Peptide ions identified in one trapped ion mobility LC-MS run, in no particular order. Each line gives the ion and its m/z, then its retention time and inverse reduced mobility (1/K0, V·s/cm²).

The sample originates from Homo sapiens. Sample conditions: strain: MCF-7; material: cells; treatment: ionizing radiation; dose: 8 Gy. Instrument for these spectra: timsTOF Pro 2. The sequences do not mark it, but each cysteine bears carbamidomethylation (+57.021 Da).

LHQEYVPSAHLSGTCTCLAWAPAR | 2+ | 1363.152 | 39.8 min | 1.355
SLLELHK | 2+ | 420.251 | 13.6 min | 0.781
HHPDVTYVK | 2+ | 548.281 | 0.3 min | 0.883
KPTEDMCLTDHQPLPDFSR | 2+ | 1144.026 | 35.1 min | 1.236
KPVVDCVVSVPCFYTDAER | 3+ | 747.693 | 50.9 min | 0.872
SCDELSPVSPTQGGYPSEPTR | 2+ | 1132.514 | 32.0 min | 1.203
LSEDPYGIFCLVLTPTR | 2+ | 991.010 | 82.9 min | 1.174
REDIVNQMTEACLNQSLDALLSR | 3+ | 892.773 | 76.7 min | 0.994
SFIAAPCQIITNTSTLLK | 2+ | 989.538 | 76.2 min | 1.222
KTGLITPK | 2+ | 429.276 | 2.3 min | 0.803
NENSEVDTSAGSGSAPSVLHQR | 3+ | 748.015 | 15.3 min | 1.035
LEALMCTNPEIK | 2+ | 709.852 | 35.1 min | 0.988
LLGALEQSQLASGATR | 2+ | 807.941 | 37.4 min | 1.068
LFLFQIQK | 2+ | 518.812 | 56.2 min | 0.871
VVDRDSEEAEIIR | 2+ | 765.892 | 14.5 min | 1.039
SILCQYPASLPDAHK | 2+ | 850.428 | 32.6 min | 1.103
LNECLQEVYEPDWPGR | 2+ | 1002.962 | 52.4 min | 1.157
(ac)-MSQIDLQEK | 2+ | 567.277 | 26.2 min | 0.901
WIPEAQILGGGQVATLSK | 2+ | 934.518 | 61.7 min | 1.152
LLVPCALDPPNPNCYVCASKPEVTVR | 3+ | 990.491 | 58.9 min | 1.045
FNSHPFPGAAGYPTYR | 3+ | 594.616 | 28.7 min | 0.848
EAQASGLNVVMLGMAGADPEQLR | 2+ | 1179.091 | 72.7 min | 1.290
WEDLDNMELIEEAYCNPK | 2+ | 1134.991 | 69.1 min | 1.266
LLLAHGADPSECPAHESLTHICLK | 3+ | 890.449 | 35.7 min | 1.120
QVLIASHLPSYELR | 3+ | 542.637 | 42.3 min | 0.860
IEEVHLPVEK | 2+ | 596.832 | 22.9 min | 0.958
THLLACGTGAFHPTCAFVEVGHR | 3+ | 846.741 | 35.7 min | 1.049
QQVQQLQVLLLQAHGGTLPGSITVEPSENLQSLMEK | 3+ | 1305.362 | 79.1 min | 1.226
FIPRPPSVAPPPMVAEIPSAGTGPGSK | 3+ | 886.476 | 58.2 min | 1.051
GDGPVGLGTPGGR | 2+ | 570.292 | 15.8 min | 0.878
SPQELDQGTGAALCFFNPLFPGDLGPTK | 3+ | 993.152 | 83.3 min | 1.027
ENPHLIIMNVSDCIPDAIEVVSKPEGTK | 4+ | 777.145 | 71.0 min | 0.988
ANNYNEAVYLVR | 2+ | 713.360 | 31.8 min | 1.022
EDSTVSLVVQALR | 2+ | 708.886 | 60.6 min | 0.996
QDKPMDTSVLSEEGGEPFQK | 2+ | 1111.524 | 34.8 min | 1.212
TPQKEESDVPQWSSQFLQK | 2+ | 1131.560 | 39.8 min | 1.258
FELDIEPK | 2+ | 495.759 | 39.7 min | 0.825
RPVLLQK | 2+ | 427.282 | 5.0 min | 0.792
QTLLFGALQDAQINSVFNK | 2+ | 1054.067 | 78.6 min | 1.249
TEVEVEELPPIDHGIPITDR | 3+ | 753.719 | 54.6 min | 0.915
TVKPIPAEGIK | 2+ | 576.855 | 10.4 min | 0.956
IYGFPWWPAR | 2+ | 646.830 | 76.2 min | 0.929
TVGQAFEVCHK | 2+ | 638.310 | 9.9 min | 0.961
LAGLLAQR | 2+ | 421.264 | 20.3 min | 0.790
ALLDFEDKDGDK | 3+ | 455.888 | 26.3 min | 0.774
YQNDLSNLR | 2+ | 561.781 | 15.3 min | 0.930
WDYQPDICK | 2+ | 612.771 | 28.6 min | 0.923
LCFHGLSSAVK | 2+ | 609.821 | 23.3 min | 0.950
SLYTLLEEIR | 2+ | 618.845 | 73.5 min | 0.946
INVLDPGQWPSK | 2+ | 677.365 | 47.5 min | 0.975
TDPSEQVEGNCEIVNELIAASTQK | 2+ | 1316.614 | 71.6 min | 1.312
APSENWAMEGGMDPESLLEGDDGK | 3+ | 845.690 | 70.2 min | 0.960
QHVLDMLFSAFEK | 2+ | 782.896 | 76.2 min | 1.069
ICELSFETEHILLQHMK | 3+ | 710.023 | 53.0 min | 0.970
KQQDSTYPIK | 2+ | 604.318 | 3.8 min | 0.920
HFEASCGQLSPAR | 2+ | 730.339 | 9.7 min | 1.003
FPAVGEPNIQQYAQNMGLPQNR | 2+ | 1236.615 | 63.4 min | 1.290
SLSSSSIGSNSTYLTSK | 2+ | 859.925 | 25.8 min | 1.084
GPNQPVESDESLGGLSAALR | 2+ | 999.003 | 48.1 min | 1.173
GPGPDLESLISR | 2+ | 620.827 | 50.5 min | 0.933
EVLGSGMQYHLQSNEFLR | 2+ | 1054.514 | 47.4 min | 1.210
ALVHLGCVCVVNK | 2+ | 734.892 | 29.4 min | 1.059
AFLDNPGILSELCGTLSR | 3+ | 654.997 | 79.5 min | 0.857
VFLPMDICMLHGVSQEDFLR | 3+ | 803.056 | 79.1 min | 0.951
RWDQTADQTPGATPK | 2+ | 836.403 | 9.0 min | 1.058
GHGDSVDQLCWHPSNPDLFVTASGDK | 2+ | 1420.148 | 48.8 min | 1.353
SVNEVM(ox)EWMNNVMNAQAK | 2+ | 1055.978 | 68.0 min | 1.193
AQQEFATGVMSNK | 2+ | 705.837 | 18.0 min | 0.997
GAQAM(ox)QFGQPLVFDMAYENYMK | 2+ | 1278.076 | 75.4 min | 1.329